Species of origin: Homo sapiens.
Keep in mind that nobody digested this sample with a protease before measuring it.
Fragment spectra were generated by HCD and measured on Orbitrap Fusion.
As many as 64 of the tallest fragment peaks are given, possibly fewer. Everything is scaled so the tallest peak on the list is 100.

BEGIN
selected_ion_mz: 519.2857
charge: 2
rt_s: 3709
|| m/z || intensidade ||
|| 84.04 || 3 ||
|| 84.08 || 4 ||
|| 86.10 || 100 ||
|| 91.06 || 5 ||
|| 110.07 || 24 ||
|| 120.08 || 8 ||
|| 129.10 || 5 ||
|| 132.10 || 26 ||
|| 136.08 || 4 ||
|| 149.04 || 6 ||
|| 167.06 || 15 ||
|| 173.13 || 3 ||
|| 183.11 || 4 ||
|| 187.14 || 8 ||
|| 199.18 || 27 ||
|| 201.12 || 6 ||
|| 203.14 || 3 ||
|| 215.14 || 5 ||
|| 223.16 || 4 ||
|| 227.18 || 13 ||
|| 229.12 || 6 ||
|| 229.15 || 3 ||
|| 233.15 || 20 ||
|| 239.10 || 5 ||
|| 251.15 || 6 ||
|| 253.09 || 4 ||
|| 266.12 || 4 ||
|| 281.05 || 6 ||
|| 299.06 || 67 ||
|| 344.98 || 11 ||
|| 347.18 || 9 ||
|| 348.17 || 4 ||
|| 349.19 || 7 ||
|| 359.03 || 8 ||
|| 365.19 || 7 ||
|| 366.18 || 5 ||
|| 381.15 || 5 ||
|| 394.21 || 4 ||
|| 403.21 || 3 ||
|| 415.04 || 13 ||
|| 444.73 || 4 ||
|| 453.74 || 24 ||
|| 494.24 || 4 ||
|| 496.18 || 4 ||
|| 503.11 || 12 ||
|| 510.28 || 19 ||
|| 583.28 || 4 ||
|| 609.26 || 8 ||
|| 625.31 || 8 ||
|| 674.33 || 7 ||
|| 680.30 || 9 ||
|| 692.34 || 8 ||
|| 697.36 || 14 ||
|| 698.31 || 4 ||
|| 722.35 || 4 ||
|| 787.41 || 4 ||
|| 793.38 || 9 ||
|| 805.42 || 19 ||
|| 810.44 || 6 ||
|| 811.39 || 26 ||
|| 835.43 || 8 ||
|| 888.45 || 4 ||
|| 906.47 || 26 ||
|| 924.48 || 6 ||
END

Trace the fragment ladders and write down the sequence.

In neutral form, the 2+ precursor at m/z 519.2857 has a mass of 1036.557 Da.

Beginning at water plus a proton (19.018), read the y ions from the C-terminus:
y1 132.10: +113.08 = L/I
y2 203.14: +71.04 = A
y 583.28: +380.14 = unidentified residues
y 698.31: +115.03 = D
y 811.39: +113.08 = L/I
y 924.48: +113.09 = L/I
Mass difference, last y ion to MH+: 113.08 = L/I

b ions read from the N-terminal end; the starting point is a proton (1.007):
b2 227.18: +226.17 = tentatively L/I + L/I
b 835.43: +608.25 = unidentified residues
b 906.47: +71.04 = A
Taking water and the last b ion from MH+ leaves 113.08 = L/I

These steps get as far as LLLD(380.14 Da)AL, leaving the gaps open. L = Leu or Ile.

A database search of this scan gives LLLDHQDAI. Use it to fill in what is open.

380.14: HQD, 380.144 by calculation
Total: 1036.555 Da calculated, 1036.557 Da from the precursor.

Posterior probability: 99%
Fragment matches: Q-NH3 immonium 84.04, L/I immonium 86.10, H immonium 110.07, y1 132.10, a2 199.18, int. LD-CO 201.12, y2 203.14, b2 227.18, int. LD 229.12, int. DH 253.09, int. HQ 266.12, int. LDH 366.18, int. DHQ 381.15, b8-H2O^2 444.73, b8^2 453.74, int. LDHQ 494.24, int. DHQD 496.18, parent-H2O^2 510.28, y5 583.28, y6-H2O 680.30, y6 698.31, y7-H2O 793.38, y7 811.39, b7 835.43, b8-H2O 888.45, b8 906.47, y8 924.48